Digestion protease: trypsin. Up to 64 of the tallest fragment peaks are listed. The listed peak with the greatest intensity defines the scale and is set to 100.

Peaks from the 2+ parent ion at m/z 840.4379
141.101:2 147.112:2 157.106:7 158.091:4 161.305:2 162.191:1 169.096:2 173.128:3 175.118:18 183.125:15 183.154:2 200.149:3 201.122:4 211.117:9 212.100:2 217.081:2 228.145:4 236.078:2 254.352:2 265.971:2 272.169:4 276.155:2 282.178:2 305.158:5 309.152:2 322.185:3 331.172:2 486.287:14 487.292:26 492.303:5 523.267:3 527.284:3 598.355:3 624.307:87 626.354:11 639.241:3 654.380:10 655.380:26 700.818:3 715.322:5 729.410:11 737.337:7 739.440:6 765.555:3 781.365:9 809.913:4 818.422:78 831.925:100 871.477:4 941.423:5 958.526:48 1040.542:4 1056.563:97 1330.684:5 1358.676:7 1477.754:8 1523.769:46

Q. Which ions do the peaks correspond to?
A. parent-NH3++ at 831.925 | b10 at 1056.563 | y5 at 624.307 | y14 at 1523.769 | y1 at 175.118 | b6 at 626.354 | b2-NH3 at 211.117 | b13 at 1358.676 | y1-H2O at 157.106 | b7 at 739.440 | y2-NH3 at 305.158 | y8 at 941.423 | a13 at 1330.684 | b2 at 228.145 | y1-NH3 at 158.091 | internal-TV at 201.122 | y4 at 523.267 | a2 at 200.149 | b5 at 527.284 | internal-TV-CO at 173.128 | y2 at 322.185 | internal-TD at 217.081 | internal-AP-CO at 141.101 | internal-AP at 169.096

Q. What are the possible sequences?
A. RAPTTVLTTDTSNFR, probability 0.99

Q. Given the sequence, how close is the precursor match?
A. Expected m/z 840.4392; deviation -1.5 ppm.

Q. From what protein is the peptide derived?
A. (thale cress) hypothetical protein (AT9943_LOCUS23111, A0A7G2FQ40), residues 148 to 162 (not unique: other genes encoding it, 6).